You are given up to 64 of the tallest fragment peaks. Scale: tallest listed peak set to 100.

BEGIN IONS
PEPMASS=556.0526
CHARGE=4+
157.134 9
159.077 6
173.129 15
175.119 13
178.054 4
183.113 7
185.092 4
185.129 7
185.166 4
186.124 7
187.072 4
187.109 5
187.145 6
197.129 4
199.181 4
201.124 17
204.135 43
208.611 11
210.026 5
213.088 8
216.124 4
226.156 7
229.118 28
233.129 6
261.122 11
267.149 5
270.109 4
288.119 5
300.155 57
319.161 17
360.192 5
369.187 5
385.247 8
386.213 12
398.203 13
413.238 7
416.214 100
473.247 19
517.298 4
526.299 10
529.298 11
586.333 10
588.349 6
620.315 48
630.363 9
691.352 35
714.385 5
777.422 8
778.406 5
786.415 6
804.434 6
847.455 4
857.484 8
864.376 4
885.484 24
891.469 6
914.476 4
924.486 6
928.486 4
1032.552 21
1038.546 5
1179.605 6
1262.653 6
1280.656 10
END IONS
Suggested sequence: LDALPKDGKPYVFFTIPDGK (probable)
Modified residues: none; Formula: C106H161N23O29; Theoretical neutral mass: 2220.1831 Da; Precursor error: -0.8 ppm; Bond coverage: 9 of 19; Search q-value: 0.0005; Protein: Glutamate--tRNA ligase, cytoplasmic (GUS1, P46655); Location: 680-699; Residues whose order the peaks leave open: L1-D2, P5-V12, F14-T15, G19-K20
Ion assignments: 416.214 [y4], 300.155 [b3], 204.135 [y2], 229.118 [b2], 201.124 [a2], 319.161 [y3], 398.203 [y4-H2O], 208.611 [y4++], 261.122 [internal-PY], 529.298 [y5], 526.299 [internal-PKDGK], 157.134 [internal-AL-CO], 385.247 [a4], 777.422 [y7], 213.088 [internal-PD], 186.124 [y2-H2O], 413.238 [b4], 226.156 [internal-PK], 185.129 [internal-AL], 233.129 [internal-PY-CO], 924.486 [y8], 159.077 [internal-DA-CO], 714.385 [b13-NH3++], 360.192 [internal-PYV], 187.109 [y2-NH3], 187.072 [internal-DA], 185.092 [internal-PD-CO], 270.109 [internal-PDG], 847.455 [y15-H2O++]

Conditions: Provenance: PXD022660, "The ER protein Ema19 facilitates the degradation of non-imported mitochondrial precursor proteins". The study's record names Chlamydomonas reinhardtii and Saccharomyces cerevisiae. The sample: material: cell lysate; medium: full medium with 2% glucose; extract: GFP-Trap co-immunoprecipitation, on-bead tryptic digest. Protein digestion was performed with trypsin. MS used: Q Exactive HF. Note that fragments of known charge are reported as if singly charged.